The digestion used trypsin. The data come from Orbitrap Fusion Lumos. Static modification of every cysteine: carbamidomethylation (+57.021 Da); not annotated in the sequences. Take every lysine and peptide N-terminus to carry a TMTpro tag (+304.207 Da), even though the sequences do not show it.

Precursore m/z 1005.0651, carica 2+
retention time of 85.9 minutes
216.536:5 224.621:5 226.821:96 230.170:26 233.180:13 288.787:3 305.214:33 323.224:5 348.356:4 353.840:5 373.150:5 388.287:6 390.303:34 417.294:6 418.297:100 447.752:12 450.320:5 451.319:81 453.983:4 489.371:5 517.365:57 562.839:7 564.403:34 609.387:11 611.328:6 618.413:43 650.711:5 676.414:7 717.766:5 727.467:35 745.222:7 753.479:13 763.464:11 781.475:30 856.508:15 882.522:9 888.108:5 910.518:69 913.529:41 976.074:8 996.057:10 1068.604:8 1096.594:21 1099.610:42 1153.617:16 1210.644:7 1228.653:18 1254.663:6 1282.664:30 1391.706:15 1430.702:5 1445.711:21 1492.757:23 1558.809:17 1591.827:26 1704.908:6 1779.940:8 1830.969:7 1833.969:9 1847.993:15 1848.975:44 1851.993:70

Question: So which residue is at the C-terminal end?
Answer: Lysine [K].

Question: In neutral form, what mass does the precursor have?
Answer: In daltons, 2008.116, from (m/z − 1.00728) × 2.

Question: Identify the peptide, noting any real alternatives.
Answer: IVTYEWGEYLK (99%)

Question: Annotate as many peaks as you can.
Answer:
| m/z | ion |
|---|---|
| 451.319 | y1 |
| 564.403 | y2 |
| 727.467 | y3 |
| 856.508 | y4 |
| 913.529 | y5 |
| 1099.610 | y6 |
| 1228.653 | y7 |
| 1391.706 | y8 |
| 1492.757 | y9 |
| 1591.827 | y10 |
| 418.297 | b1 |
| 517.365 | b2 |
| 618.413 | b3 |
| 781.475 | b4 |
| 910.518 | b5 |
| 1096.594 | b6 |
| 1153.617 | b7 |
| 1282.664 | b8 |
| 1445.711 | b9 |
| 1558.809 | b10 |
| 1210.644 | y7-H2O |
| 763.464 | b4-H2O |
| 390.303 | a1 |
| 489.371 | a2 |
| 753.479 | a4 |
| 882.522 | a5 |
| 1068.604 | a6 |
| 1254.663 | a8 |
| 996.057 | parent-H2O++ |
| 373.150 | internal EWG |
| 305.214 | tag ion |

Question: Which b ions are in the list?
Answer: b1, b2, b3, b4, b5, b6, b7, b8, b9 and b10.

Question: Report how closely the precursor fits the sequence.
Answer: m/z calculated: 1005.0656. Resulting error: -0.5 ppm.

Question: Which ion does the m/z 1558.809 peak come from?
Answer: The peak at m/z 1558.809 belongs to b10, i.e. the first 10 residues (IVTYEWGEYL), charge 1+.

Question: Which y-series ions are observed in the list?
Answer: y1, y2, y3, y4, y5, y6, y7, y8, y9 and y10.